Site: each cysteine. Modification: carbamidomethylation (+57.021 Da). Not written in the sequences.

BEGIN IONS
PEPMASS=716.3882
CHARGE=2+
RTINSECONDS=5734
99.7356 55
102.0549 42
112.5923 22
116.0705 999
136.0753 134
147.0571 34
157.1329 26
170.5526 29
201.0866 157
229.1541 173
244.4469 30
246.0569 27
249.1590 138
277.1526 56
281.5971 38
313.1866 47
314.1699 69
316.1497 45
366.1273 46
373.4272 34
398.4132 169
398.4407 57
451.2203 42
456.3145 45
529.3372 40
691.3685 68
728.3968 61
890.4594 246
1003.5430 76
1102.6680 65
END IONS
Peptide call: LYSDLVQALAELP
Assignment confidence: 99%
Modifications: none
Chemical formula: C66H106N14O21
Share of listed intensity explained: 75%
Bonds covered: 6 of 12
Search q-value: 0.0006
Neutral mass: 1430.762 Da
Order not fixed by the main ion series: L1-Y2, S3-V6, Q7-A8, A10-E11
What each peak is: imm. E = 102.0549; y1 = 116.0705; imm. Y = 136.0753; internal AE = 201.0866; y2 = 229.1541; a2 = 249.1590; b2 = 277.1526; internal QAL = 313.1866; internal LAE = 314.1699; internal SDL = 316.1497; internal YSD = 366.1273; b6 = 691.3685; b8 = 890.4594; b9 = 1003.5430

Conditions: Derived from Schistosoma mansoni. Sample conditions: material: esophageal fragment of adult worm; time: adult, 45 days after mouse infection. The digestion used trypsin. The measurements were made on Q Exactive HF.